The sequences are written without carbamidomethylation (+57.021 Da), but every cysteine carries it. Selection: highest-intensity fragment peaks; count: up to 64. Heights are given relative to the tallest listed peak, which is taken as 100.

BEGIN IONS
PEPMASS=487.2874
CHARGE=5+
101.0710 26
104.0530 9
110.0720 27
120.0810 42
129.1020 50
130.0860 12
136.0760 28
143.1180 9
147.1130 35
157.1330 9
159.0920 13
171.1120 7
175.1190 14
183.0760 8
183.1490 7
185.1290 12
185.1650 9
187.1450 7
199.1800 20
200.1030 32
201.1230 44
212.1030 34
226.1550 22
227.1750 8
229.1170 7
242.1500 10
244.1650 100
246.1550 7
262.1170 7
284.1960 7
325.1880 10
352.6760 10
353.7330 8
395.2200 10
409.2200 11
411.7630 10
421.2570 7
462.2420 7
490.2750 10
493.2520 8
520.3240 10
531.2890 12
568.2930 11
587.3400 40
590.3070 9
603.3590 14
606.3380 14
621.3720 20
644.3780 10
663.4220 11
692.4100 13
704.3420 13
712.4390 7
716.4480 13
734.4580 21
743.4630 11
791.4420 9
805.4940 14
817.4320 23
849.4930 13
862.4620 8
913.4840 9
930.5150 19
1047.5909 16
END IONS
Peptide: LLGHVTIAQGGVLPNIHQNLLPK 99%
PTMs: none | Error: -2.4 ppm | Matched intensity: 50% | Bonds covered: 13 of 22 | Protein: Histone H2A (hh2a, Q8X132)
Fragment ions:
y1 +K 147.1130
y2 +P 244.1650
y6 712.4390
y7 +H 849.4930
y10^2 +PNI 587.3400
b2 +LL 227.1750
b3 +G 284.1960
b4 +H 421.2570
b5 +V 520.3240
b6 +T 621.3720
b7 +I 734.4580
b8 +A 805.4940
b11 +QGG 1047.5909
y1-H2O 129.1020
y1-NH3 130.0860
y2-H2O 226.1550
b6-H2O 603.3590
b7-H2O 716.4480
a2 199.1800
LPN internal 325.1880
PNIH internal 462.2420
NIHQ internal 493.2520
PNIHQ internal 590.3070
PNIHQN internal 704.3420
immonium Q 101.0710
immonium H 110.0720

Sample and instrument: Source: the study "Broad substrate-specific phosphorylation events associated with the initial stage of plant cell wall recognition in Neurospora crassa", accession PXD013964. This one is from Neurospora crassa. Sample details: strain: FGSC 2489; genotype: wild type; medium: Vogel's salts, pre-grown on 2% sucrose; treatment: glucomannodextrins; dose: 2 mM; time: 2 minute. Protein cleavage by trypsin. Instrument: Q Exactive.